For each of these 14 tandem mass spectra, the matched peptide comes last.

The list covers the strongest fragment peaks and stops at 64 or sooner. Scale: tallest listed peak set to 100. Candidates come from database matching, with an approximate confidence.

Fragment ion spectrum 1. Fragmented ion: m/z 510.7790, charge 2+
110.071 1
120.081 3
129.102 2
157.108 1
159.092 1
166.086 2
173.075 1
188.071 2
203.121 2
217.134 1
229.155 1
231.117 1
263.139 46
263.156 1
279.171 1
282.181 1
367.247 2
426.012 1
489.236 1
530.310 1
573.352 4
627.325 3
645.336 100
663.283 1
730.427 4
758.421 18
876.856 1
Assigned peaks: {"120.081": "immonium F", "166.086": "y(1)", "263.139": "y(2)", "367.247": "b(3)", "489.236": "int. PLYD", "530.310": "b(4)", "627.325": "b(5)-18", "645.336": "b(5)", "730.427": "a(6)", "758.421": "b(6)"}
Top hit: RPLYDIPF
Match confidence: confident, 99%

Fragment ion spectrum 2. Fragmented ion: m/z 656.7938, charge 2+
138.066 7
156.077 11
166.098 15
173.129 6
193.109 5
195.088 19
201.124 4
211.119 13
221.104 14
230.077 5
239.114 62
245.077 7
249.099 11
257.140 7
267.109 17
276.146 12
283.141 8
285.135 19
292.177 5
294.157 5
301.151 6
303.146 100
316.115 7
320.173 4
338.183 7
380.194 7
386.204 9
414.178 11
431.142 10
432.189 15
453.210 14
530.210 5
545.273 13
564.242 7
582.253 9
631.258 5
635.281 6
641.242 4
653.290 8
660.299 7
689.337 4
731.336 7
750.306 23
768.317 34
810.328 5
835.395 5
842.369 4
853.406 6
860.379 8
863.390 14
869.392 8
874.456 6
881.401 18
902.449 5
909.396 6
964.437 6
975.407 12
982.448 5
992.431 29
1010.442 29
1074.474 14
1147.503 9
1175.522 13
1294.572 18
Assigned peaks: {"173.129": "int. TV-28", "201.124": "int. TV", "211.119": "a(2)", "221.104": "b(2)-18", "239.114": "b(2)", "245.077": "int. DE", "249.099": "int. EH-18", "267.109": "int. EH", "285.135": "y(2)-18", "303.146": "y(2)", "316.115": "int. DEA", "320.173": "b(3)-18", "338.183": "b(3)", "380.194": "int. LEH", "414.178": "y(3)-18", "431.142": "int. DEAD", "432.189": "y(3)", "453.210": "b(4)", "545.273": "y(4)", "564.242": "b(5)-18", "582.253": "b(5)", "635.281": "b(6)-18", "653.290": "b(6)", "660.299": "y(5)", "731.336": "y(6)", "750.306": "b(7)-18", "768.317": "b(7)", "842.369": "y(7)-18", "853.406": "a(8)", "860.379": "y(7)", "863.390": "b(8)-18", "881.401": "b(8)", "975.407": "y(8)", "982.448": "a(9)", "992.431": "b(9)-18", "1010.442": "b(9)", "1074.474": "y(9)", "1147.503": "b(10)", "1175.522": "y(10)"}
Top hit: HTVDEADLEHF
Match confidence: confident, 99%

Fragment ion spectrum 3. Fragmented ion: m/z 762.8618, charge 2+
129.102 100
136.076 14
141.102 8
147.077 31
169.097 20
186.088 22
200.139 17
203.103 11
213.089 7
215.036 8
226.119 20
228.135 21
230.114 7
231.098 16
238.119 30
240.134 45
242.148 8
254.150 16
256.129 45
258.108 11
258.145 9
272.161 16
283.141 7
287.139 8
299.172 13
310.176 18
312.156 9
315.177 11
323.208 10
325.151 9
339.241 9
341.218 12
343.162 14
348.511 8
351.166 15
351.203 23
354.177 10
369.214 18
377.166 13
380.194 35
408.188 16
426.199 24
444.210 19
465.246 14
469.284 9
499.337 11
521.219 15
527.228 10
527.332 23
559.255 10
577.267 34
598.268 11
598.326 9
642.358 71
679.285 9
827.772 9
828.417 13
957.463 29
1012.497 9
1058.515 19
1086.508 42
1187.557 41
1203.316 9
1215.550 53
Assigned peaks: {"136.076": "immonium Y", "310.176": "y(2)", "315.177": "b(3)", "499.337": "a(5)", "527.332": "b(5)", "642.358": "b(6)", "828.417": "b(8)", "957.463": "b(9)", "1058.515": "a(10)", "1086.508": "b(10)", "1187.557": "a(11)", "1215.550": "b(11)"}
Top hit: SARVLDGEEEEKY
Match confidence: confident, 99%

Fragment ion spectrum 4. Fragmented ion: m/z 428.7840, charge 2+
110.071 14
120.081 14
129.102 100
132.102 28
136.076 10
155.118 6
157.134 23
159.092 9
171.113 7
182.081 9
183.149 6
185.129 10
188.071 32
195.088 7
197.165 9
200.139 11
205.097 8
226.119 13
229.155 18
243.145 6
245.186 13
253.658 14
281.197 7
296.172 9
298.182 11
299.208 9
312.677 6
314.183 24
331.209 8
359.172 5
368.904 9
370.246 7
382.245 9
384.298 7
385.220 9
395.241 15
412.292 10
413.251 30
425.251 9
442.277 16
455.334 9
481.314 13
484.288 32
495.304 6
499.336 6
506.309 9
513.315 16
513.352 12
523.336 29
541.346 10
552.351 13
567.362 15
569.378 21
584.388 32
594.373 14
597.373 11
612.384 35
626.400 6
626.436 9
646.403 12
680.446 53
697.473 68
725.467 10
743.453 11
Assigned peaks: {"132.102": "y(1)", "226.119": "b(2)-17", "243.145": "b(2)", "245.186": "y(2)", "296.172": "b(3)-18", "298.182": "b(6)-17(2+)", "299.208": "int. AKV", "314.183": "b(3)", "370.246": "int. AKVA", "412.292": "int. KVAI", "413.251": "int. NAKV", "425.251": "b(4)-17", "442.277": "b(4)", "513.352": "a(5)", "523.336": "b(5)-18", "541.346": "b(5)", "584.388": "a(6)", "594.373": "b(6)-18", "612.384": "b(6)", "697.473": "a(7)", "725.467": "b(7)"}
Top hit: KNAKVAIL
Match confidence: confident, 99%

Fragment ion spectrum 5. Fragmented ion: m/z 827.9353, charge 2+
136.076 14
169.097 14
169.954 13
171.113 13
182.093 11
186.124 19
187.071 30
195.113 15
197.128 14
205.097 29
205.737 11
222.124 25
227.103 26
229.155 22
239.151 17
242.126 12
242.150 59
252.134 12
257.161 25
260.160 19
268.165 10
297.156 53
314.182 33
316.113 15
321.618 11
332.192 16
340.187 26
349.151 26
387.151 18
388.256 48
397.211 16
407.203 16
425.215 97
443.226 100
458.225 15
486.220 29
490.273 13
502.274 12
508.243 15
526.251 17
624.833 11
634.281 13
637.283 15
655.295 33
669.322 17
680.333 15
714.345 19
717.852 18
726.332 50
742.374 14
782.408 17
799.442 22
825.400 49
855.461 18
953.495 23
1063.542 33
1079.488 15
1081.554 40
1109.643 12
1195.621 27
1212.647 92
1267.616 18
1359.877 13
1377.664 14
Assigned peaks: {"187.071": "b(2)", "242.150": "y(2)-18", "260.160": "y(2)", "297.156": "b(3)-18", "314.182": "int. GKQ", "316.113": "int. GEE", "340.187": "int. PEI", "387.151": "int. GEEA", "388.256": "y(3)", "397.211": "int. PEIG", "425.215": "b(4)-18", "443.226": "b(4)", "526.251": "int. PEIGE", "655.295": "int. PEIGEE", "669.322": "b(6)", "782.408": "b(7)", "855.461": "y(8)-18", "1195.621": "y(11)-17", "1212.647": "y(11)", "1267.616": "b(12)"}
Top hit: EGKQPEIGEEAVKQL
Match confidence: fairly confident, 90%

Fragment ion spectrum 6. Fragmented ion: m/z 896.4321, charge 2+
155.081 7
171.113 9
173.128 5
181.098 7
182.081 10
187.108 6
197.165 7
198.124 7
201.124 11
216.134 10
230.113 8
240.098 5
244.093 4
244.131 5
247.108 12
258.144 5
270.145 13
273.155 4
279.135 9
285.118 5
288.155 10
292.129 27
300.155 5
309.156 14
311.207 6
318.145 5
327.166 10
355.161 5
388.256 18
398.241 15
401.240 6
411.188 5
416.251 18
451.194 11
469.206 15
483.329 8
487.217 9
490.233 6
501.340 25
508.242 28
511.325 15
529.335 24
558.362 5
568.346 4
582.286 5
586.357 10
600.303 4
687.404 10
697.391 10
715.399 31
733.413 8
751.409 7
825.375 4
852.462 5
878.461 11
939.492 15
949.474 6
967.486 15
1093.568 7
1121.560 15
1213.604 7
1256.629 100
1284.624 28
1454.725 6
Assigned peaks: {"182.081": "y(1)", "247.108": "b(2)-18", "292.129": "y(2)-18", "411.188": "y(3)", "490.233": "y(4)-18", "825.375": "y(7)", "939.492": "a(9)", "949.474": "b(9)-18", "967.486": "b(9)", "1093.568": "a(11)", "1121.560": "b(11)", "1256.629": "a(12)", "1284.624": "b(12)"}
Top hit: YTRSGTITSPGYPTQY
Match confidence: fairly confident, 90%

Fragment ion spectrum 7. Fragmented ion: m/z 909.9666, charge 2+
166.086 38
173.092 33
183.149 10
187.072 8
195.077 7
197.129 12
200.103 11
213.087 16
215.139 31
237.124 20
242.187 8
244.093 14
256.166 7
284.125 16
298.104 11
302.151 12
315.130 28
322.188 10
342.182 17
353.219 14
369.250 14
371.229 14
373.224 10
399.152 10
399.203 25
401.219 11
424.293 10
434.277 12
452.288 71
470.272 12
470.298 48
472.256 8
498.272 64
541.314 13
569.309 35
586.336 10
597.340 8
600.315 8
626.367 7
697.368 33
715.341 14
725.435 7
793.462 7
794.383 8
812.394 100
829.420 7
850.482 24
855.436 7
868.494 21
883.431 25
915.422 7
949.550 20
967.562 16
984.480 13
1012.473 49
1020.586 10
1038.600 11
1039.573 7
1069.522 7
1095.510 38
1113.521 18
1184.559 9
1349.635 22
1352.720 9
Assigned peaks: {"166.086": "y(1)", "215.139": "a(2)", "237.124": "y(2)", "302.151": "int. PFG", "315.130": "int. AQD", "342.182": "int. PPF", "353.219": "b(3)-18", "371.229": "b(3)", "399.203": "int. PPFG", "401.219": "int. PFGV", "452.288": "b(4)-18", "470.298": "b(4)", "472.256": "int. PFGVA", "498.272": "int. PPFGV", "569.309": "int. PPFGVA", "600.315": "int. PFGVAQ", "793.462": "b(7)-18", "850.482": "b(8)-18", "868.494": "b(8)", "949.550": "b(9)-18", "967.562": "b(9)", "1020.586": "b(10)-18", "1038.600": "b(10)", "1349.635": "y(13)", "1352.720": "b(13)"}
Top hit: EIKVPPFGVAQDAETAF
Match confidence: confident, 99%

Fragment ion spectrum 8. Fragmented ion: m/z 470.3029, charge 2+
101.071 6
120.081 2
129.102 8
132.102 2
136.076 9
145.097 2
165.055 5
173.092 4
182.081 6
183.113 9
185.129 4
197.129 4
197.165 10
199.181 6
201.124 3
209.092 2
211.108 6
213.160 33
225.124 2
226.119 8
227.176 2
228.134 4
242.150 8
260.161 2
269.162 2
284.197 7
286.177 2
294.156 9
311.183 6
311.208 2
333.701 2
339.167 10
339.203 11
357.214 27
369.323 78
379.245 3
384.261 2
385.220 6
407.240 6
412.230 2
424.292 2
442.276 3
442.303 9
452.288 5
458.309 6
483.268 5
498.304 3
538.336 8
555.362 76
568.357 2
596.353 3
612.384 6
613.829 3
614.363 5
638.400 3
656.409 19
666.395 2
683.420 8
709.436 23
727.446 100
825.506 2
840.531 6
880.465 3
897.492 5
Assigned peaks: {"132.102": "y(1)", "145.097": "int. AT-28", "173.092": "int. AT", "185.129": "int. IA", "213.160": "b(2)", "227.176": "y(2)-18", "284.197": "b(3)", "286.177": "int. IAT", "311.183": "int. PGR", "384.261": "y(3)-17", "412.230": "int. TPGR", "458.309": "y(4)", "538.336": "y(5)-17", "555.362": "y(5)", "638.400": "y(6)-18", "656.409": "y(6)", "709.436": "y(7)-18", "727.446": "y(7)", "840.531": "y(8)"}
Top hit: VIATPGRIL
Match confidence: fairly confident, 95%

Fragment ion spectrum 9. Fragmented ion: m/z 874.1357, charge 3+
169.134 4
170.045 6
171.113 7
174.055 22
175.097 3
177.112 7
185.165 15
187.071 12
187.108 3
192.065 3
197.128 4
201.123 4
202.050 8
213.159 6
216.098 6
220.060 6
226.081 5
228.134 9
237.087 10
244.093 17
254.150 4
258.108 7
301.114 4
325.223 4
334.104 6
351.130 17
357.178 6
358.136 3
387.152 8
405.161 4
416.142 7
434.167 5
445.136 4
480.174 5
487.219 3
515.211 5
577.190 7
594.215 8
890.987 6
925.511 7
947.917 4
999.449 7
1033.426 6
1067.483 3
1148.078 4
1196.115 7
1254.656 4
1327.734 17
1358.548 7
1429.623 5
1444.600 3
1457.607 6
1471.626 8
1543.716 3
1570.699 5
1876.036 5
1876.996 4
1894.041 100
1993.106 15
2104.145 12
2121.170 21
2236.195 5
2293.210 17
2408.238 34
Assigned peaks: {"169.134": "int. VP-28", "185.165": "a(2)", "197.128": "int. VP", "213.159": "b(2)", "216.098": "int. DQ-28", "228.134": "int. QV", "244.093": "int. DQ", "254.150": "int. PVG", "258.108": "int. EQ", "301.114": "int. GDQ", "387.152": "int. VDGD", "416.142": "int. DGDQ", "925.511": "y(8)-18", "1196.115": "y(22)-17(2+)", "1327.734": "y(11)", "1876.036": "y(17)-18", "1876.996": "y(17)-17", "1894.041": "y(17)", "1993.106": "y(18)", "2104.145": "y(19)-17", "2121.170": "y(19)", "2236.195": "y(20)", "2293.210": "y(21)", "2408.238": "y(22)"}
Top hit: IVDGDQVPVGVVDVERSREQLTPL
Match confidence: fairly confident, 90%

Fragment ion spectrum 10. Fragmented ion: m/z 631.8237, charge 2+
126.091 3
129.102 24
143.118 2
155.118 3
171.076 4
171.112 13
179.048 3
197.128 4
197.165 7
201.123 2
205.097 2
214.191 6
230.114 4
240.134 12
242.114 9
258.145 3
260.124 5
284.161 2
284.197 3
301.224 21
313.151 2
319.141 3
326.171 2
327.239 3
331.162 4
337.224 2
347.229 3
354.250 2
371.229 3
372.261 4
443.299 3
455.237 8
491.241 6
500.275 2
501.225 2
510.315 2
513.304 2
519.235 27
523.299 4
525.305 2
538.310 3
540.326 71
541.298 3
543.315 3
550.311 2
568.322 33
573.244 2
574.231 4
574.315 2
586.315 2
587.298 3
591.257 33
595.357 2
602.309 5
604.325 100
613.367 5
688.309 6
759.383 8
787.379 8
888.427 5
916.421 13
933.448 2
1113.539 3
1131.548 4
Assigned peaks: {"201.123": "y(2)-18", "347.229": "y(3)", "573.244": "b(5)-18", "574.231": "b(5)-17", "591.257": "b(5)", "688.309": "b(6)", "759.383": "a(7)", "787.379": "b(7)", "888.427": "a(8)", "916.421": "b(8)", "1113.539": "b(10)-18", "1131.548": "b(10)"}
Top hit: RSTMDPVEKSL
Match confidence: fairly confident, 90%

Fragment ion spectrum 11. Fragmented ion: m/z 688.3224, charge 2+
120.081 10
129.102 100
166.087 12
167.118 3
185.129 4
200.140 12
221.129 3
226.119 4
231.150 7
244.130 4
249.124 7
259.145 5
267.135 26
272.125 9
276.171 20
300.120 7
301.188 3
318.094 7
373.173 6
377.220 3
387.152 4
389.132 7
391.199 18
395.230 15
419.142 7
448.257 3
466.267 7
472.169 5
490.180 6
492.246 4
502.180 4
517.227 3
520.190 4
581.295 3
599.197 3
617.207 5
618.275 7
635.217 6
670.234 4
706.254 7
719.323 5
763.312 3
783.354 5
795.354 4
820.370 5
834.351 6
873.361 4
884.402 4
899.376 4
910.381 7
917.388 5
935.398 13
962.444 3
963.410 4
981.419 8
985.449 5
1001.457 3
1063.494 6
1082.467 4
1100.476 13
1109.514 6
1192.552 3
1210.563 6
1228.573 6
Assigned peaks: {"120.081": "immonium F", "166.087": "y(1)", "200.140": "int. AK", "244.130": "int. KD", "249.124": "y(2)-18", "259.145": "b(2)-17", "267.135": "y(2)", "276.171": "b(2)", "301.188": "int. AKT", "318.094": "int. SDD", "377.220": "y(3)-18", "389.132": "int. SDDA", "391.199": "b(3)", "395.230": "y(3)", "419.142": "int. TSDD", "448.257": "y(4)-18", "466.267": "y(4)", "492.246": "b(4)", "581.295": "y(5)", "783.354": "y(7)", "795.354": "b(7)", "884.402": "y(8)", "910.381": "b(8)", "963.410": "b(9)-18", "981.419": "b(9)", "985.449": "y(9)", "1082.467": "y(10)-18", "1100.476": "y(10)", "1109.514": "b(10)", "1192.552": "b(11)-18", "1210.563": "b(11)", "1228.573": "y(11)"}
Top hit: FKDTTSDDAKTF
Match confidence: confident, 99%

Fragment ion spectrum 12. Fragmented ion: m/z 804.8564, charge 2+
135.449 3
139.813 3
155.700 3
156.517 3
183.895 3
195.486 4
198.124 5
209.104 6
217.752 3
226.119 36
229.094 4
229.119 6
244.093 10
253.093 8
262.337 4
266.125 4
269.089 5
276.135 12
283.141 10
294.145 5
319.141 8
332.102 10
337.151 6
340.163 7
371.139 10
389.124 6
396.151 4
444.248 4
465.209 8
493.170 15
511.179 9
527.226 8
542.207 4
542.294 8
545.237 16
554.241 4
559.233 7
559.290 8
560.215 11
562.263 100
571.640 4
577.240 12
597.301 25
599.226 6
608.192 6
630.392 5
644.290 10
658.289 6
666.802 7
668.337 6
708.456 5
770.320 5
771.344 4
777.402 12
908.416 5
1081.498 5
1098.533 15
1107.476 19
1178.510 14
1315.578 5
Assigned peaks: {"276.135": "y(2)-18", "294.145": "y(2)", "396.151": "b(3)", "493.170": "b(4)-18", "511.179": "b(4)", "545.237": "b(9)-18(2+)", "554.241": "b(9)(2+)", "597.301": "int. PREVD", "658.289": "b(11)(2+)", "666.802": "y(11)-18(2+)", "668.337": "int. PREVDA", "1081.498": "y(9)-17", "1098.533": "y(9)", "1107.476": "b(9)", "1178.510": "b(10)", "1315.578": "b(11)"}
Top hit: EEHDPREVDAHQF
Match confidence: fairly confident, 90%

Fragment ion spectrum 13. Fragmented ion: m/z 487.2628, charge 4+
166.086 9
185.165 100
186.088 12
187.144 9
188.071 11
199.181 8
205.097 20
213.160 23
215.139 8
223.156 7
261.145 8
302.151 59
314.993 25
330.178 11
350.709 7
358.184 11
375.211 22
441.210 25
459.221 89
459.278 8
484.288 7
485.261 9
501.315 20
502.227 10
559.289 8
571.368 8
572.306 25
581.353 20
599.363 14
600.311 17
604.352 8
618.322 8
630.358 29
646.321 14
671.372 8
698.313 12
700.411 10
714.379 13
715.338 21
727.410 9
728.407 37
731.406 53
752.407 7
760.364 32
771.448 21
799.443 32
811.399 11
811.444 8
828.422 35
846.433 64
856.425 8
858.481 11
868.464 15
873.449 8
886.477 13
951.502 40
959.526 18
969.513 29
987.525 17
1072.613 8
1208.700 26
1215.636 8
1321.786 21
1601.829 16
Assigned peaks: {"330.178": "int. NSK", "358.184": "b(3)", "484.288": "y(4)-17", "485.261": "b(9)-18(2+)", "501.315": "y(4)", "502.227": "int. DTER", "571.368": "a(5)", "581.353": "b(5)-18", "599.363": "b(5)", "630.358": "y(5)", "700.411": "a(6)", "714.379": "y(6)-17", "728.407": "b(6)", "731.406": "y(6)", "771.448": "a(7)", "799.443": "b(7)", "828.422": "y(7)-18", "846.433": "y(7)", "858.481": "a(8)", "868.464": "b(8)-18", "886.477": "b(8)", "959.526": "y(8)", "969.513": "b(9)-18", "987.525": "b(9)", "1215.636": "b(11)", "1601.829": "b(14)"}
Top hit: RNSKLEASTIDTERVNL
Match confidence: confident, 99%

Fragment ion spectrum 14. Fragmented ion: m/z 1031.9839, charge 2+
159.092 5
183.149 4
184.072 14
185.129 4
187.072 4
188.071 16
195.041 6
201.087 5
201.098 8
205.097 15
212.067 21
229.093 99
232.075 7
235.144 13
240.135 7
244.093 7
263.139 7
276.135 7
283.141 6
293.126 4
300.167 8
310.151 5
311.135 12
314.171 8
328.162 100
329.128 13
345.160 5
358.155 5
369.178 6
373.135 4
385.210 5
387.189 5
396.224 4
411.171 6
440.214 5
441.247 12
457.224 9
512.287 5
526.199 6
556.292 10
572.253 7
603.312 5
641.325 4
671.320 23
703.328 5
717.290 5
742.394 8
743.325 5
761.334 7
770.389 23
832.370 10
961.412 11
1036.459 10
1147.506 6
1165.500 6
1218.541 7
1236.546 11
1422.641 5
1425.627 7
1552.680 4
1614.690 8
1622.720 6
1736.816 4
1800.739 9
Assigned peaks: {"159.092": "immonium W", "185.129": "int. IA", "201.087": "int. AE", "201.098": "a(2)", "205.097": "y(1)", "212.067": "b(2)-17", "229.093": "b(2)", "276.135": "y(2)", "300.167": "a(3)", "310.151": "b(3)-18", "311.135": "b(3)-17", "314.171": "int. IAE", "328.162": "b(3)", "387.189": "int. AESV", "441.247": "b(4)", "512.287": "b(5)", "641.325": "b(6)", "1036.459": "y(9)", "1165.500": "y(10)", "1236.546": "y(11)", "1422.641": "y(13)", "1622.720": "y(15)"}
Top hit: NNVIAESVAEKTGTDEEAW
Match confidence: confident, 99%

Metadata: Material from Caenorhabditis elegans was analysed. The peptides result from digestion with chymotrypsin.